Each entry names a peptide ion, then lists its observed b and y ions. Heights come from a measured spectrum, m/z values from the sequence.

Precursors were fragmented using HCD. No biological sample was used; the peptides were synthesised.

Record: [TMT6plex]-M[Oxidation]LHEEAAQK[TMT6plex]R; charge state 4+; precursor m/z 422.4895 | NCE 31
175.119 15 y1+
266.692 2 y2++
314.178 12 b3++
330.721 2 y3++
366.240 7 y4++
377.206 10 b1+
378.699 6 b4++
399.889 14 y8+++
401.758 26 y5++
437.584 2 y9+++
443.221 7 b5++
466.280 50 y6++
478.739 3 b6++
490.290 11 b2+
504.946 2 b9+++
530.801 100 y7++
599.331 8 y8++
627.349 3 b3+
655.873 2 y9++

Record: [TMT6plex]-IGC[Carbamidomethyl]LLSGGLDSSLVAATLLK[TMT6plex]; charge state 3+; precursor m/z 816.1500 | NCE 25
376.276 69 y1+
489.360 100 y2+
602.444 29 y3+
673.390 3 b4+
703.492 32 y4+
774.529 27 y5+
786.474 25 b5+
845.566 28 y6+
873.507 13 b6+
930.528 5 b7+
944.634 12 y7+
1100.634 8 b9+
1302.693 5 b11+
1389.724 6 b12+
1502.809 10 b13+
1601.877 4 b14+

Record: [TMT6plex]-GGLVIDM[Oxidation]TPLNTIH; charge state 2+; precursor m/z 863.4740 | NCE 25
156.077 100 y1+
269.161 21 y2+
370.208 12 y3+
457.297 6 b3+
484.251 11 y4+
556.366 11 b4+
669.450 14 b5+
694.388 17 y6+
720.382 39 y13++
784.477 21 b6+
795.436 3 y7+
931.512 5 b7+
942.471 6 y8+
1032.560 21 b8+
1057.498 3 y9+
1170.582 2 y10+
1242.697 5 b10+
1356.740 3 b11+
1439.756 2 y13+
1457.787 5 b12+
1570.871 12 b13+

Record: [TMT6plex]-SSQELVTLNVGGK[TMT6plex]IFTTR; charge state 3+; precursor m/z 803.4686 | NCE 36
175.119 74 y1+
276.167 9 y2+
317.202 22 b1+
377.214 9 y3+
404.234 11 b2+
524.283 15 y4+
526.327 9 y7++
532.293 20 b3+
554.837 22 y8++
604.372 20 y9++
637.367 13 y5+
661.335 83 b4+
717.935 20 y11++
768.459 41 y12++
774.419 100 b5+
817.993 13 y13++
873.488 52 b6+
886.520 28 b13++
939.057 11 y15++
943.062 9 b14++
974.536 41 b7+
1003.086 11 y16++
1016.596 7 b15++
1046.602 24 y17++
1051.646 13 y7+
1087.620 15 b8+
1108.668 67 y8+
1117.643 46 b17++
1201.663 20 b9+
1207.736 22 y9+
1300.731 9 b10+
1321.779 46 y10+
1434.863 15 y11+
1535.911 26 y12+

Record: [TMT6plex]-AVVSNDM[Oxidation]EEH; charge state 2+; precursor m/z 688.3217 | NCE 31
156.077 100 y1+
285.119 20 y2+
301.207 10 b1+
400.276 15 b2+
414.162 6 y3+
499.344 22 b3+
561.197 7 y4+
586.376 7 b4+
676.224 2 y5+
700.419 6 b5+
815.446 24 b6+
877.299 2 y7+
962.481 4 b7+
976.368 1 y8+
1075.436 1 y9+
1091.524 7 b8+
1220.567 15 b9+

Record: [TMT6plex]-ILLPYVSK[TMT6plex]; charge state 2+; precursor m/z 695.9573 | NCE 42
343.254 85 b1+
376.276 21 y1+
456.338 100 b2+
463.308 39 y2+
562.376 21 y3+
569.422 44 b3+
666.475 2 b4+
725.440 8 y4+
822.492 62 y5+
829.539 6 b5+
928.607 2 b6+
935.576 8 y6+
1048.660 5 y7+

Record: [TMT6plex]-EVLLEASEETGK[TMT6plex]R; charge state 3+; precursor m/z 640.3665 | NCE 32
175.119 30 y1+
266.692 2 y2++
295.203 8 y3++
345.727 100 y4++
359.213 47 b1+
410.248 79 y5++
458.281 33 b2+
474.769 6 y6++
518.285 10 y7++
553.804 99 y8++
571.365 50 b3+
589.398 4 y3+
618.325 20 y9++
674.867 31 y10++
684.449 40 b4+
690.446 6 y4+
731.409 36 y11++
780.943 43 y12++
813.492 41 b5+
819.489 4 y5+
872.990 26 b12++
884.529 15 b6+
948.531 3 y6+
971.561 7 b7+
1035.563 5 y7+
1100.604 10 b8+
1106.600 6 y8+
1229.646 11 b9+
1235.643 6 y9+
1330.694 1 b10+
1348.727 4 y10+
1461.811 1 y11+

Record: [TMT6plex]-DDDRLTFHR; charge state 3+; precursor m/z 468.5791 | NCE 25
175.119 20 y1+
312.178 1 y2+
345.197 3 b1+
366.180 6 b4++
415.243 18 y6++
460.224 60 b2+
472.757 100 y7++
530.270 5 y8++
546.780 3 b7++
560.294 3 y4+
575.251 7 b3+
615.309 28 b8++
673.378 4 y5+